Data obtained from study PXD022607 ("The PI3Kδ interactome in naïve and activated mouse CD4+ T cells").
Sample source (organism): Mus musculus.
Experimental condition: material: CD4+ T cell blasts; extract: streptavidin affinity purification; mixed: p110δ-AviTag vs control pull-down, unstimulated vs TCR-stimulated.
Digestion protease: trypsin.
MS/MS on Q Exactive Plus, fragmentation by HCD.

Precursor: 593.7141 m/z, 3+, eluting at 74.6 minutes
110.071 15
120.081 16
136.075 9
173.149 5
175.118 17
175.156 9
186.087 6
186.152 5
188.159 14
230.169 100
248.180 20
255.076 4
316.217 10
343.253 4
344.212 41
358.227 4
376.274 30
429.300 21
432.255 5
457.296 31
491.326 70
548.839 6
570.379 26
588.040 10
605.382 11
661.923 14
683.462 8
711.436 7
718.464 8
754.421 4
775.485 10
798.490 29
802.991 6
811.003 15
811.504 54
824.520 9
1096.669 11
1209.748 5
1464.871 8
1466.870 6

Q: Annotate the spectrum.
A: y1 +K[+229.1629] 376.274, y4++ +FTK[+229.1629] 491.326, y5 +D 1096.669, y5++ 548.839, y6 +I 1209.748, y6++ 605.382, y7++ +L 661.923, y8++ +I 718.464, b1 +[+229.1629]-N 344.212, b2 +I 457.296, b3 +L 570.379, b4 +I 683.462, b5 +D 798.490, a1 316.217, a2 429.300, p-NH3+++ 588.040, immonium F 120.081, intact tag 230.169

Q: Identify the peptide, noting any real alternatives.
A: [+229.1629]-NILIDFTK[+229.1629]K[+229.1629] - 0.99

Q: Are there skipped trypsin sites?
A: The chain stayed uncut after K8, which makes 1.

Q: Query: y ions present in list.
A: y1, y4, y5, y6, y7 and y8.